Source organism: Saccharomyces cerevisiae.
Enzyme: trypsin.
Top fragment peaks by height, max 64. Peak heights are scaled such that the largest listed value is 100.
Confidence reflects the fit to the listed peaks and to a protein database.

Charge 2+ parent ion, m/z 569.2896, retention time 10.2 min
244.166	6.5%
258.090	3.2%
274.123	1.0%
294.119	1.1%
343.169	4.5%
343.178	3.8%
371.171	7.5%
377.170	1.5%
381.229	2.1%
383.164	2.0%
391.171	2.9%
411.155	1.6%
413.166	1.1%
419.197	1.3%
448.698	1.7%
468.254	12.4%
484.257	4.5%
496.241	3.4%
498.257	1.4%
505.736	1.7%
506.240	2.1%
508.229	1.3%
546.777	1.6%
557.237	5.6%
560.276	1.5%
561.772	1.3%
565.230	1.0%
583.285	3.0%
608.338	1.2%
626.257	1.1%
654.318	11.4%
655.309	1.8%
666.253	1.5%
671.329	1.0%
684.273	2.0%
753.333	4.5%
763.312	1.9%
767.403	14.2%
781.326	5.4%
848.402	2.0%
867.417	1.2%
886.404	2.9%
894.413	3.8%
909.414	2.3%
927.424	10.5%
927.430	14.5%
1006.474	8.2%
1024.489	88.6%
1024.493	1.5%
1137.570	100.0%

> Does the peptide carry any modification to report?
Yes. Modification entry: carbamidomethylation on C3.

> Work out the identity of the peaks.
- y2 +PK, 244.166
- y3 +H, 381.229
- y4 +S, 468.254
- y5 +D, 583.285
- y6 +A, 654.318
- y7 +L, 767.403
- y8 +C(cam), 927.430
- y9 +P, 1024.489
- b3 +IPC(cam), 371.171
- b4 +L, 484.257
- b8, 894.413
- b9++ +P, 496.241
- y8-H2O, 909.414
- y9-H2O, 1006.474
- a3, 343.178
- precursor-H2O++, 560.276
- precursor, 1137.570
- internal-PC(cam), 258.090
- internal-C(cam)L, 274.123
- internal-PC(cam)LAD, 557.237

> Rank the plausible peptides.
1. IPC(cam)LADSHPK (prob. 99%)